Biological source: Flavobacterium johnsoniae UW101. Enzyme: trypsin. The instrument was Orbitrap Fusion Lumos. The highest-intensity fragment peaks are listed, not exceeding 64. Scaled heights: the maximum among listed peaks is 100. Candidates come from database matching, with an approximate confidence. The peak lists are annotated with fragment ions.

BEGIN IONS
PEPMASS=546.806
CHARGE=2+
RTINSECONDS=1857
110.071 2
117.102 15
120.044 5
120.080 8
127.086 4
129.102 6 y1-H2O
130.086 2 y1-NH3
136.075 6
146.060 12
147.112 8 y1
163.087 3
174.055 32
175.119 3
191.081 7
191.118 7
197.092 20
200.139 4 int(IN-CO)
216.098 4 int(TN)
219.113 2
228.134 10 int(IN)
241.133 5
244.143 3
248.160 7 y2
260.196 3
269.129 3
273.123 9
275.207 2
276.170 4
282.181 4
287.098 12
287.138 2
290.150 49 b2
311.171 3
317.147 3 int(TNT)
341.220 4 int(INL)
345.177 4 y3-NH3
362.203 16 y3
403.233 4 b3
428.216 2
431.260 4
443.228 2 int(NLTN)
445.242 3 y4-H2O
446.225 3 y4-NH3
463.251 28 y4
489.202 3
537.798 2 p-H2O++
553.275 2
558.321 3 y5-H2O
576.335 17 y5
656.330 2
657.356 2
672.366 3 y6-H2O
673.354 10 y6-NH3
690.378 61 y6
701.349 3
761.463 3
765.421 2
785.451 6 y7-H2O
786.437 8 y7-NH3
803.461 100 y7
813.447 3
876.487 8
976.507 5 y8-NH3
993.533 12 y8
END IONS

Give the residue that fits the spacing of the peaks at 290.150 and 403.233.
The residue matching the gap of 113.083 is leucine or isoleucine (L/I), residue mass 113.084.

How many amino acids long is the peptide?
It contains 9 residues.

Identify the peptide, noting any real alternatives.
VW[+3.9949]INLTNTK (strong)

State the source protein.
T9SS type A sorting domain-containing protein (Fjoh_3108, A5FF99), residues 58 to 66.

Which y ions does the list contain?
y1, y2, y3, y4, y5, y6, y7 and y8.

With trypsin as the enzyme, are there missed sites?
Missed sites: 0.

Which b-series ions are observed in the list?
b2 and b3.